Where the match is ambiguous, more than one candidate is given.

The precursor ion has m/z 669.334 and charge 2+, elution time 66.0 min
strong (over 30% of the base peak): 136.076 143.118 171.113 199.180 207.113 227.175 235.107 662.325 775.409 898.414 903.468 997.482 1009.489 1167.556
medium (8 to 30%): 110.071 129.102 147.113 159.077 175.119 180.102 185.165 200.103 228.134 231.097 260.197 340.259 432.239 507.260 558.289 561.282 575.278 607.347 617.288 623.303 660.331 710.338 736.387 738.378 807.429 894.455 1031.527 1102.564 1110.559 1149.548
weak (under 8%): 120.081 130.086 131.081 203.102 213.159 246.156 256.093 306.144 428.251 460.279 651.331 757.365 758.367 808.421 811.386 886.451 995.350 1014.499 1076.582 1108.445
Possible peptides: {"GIGTDSAEFAELK": "99%"}
Modifications: none | Calculated mass: 1336.6511 Da | Cleavages seen: 10 of 12 | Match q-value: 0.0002 | Precursor neutral mass: 1336.653 Da | Stretches of unproven order: G1-I2, A10-E11
Assigned peaks: 147.113: y1+ +K; 260.197: y2+ +L; 460.279: y4+ +AE; 607.347: y5+ +F; 736.387: y6+ +E; 807.429: y7+ +A; 894.455: y8+ +S; 1009.489: y9+ +D; 1167.556: y11+ +GT; 171.113: b2+ +GI; 228.134: b3+ +G; 129.102: y1-H2O+; 130.086: y1-NH3+; 1149.548: y11-H2O+; 575.278: y11-H2O++; 143.118: a2+; 660.331: p-H2O++; 120.081: imm F
Probable second peptide in the scan: AYAQQLTEWAR, charge 2, m/z 668.84; its peaks: 175.119: y1+; 235.107: b2+; 246.156: y2+; 306.144: b3+; 432.239: y3+; 561.282: y4+; 662.325: y5+; 775.409: y6+; 903.468: y7+; 1031.527: y8+; 1102.564: y9+

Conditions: Sample: Rattus norvegicus. Sample details: strain: BXH6 recombinant inbred; material: liver; genotype: wild type. Proteins were cut into peptides with trypsin. The measurements used Orbitrap Exploris 480 as the mass spectrometer and HCD for fragmentation.